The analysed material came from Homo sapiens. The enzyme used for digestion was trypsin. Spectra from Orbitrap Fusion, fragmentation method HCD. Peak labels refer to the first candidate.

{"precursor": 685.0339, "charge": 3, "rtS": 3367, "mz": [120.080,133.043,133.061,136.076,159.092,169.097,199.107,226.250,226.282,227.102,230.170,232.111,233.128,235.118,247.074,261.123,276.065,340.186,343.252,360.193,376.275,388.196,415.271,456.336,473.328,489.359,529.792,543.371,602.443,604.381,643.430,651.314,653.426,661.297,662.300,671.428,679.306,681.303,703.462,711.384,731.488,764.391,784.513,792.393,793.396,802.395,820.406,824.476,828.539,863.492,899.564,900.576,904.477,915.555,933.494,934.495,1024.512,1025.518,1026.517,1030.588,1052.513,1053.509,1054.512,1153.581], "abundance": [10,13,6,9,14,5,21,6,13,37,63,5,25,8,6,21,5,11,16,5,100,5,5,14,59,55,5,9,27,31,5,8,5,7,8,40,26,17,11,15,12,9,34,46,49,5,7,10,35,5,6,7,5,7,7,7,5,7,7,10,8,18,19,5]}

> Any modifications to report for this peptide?
Affirmative: a TMT 6/10/11-plex tag on the N-terminus, carbamidomethylation on C8, carbamidomethylation on C9 and a TMT 6/10/11-plex tag on K13.

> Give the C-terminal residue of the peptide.
Lysine, symbol K.

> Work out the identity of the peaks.
376.275 y1+; 489.359 y2+; 604.381 y3+; 703.462 y4+; 863.492 y5+; 343.252 b1+; 456.336 b2+; 543.371 b3+; 671.428 b4+; 784.513 b5+; 915.555 b6+; 1030.588 b7+; 653.426 b4-H2O+; 643.430 a4+; 133.043 Imm-C(cam); 230.170 cleaved tag

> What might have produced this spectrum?
  [TMT6plex]-LISQLMDC[Carbamidomethyl]C[Carbamidomethyl]VDIK[TMT6plex] (prob. 99%)

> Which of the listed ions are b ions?
b1, b2, b3, b4, b5, b6 and b7.

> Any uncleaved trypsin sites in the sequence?
No site was missed.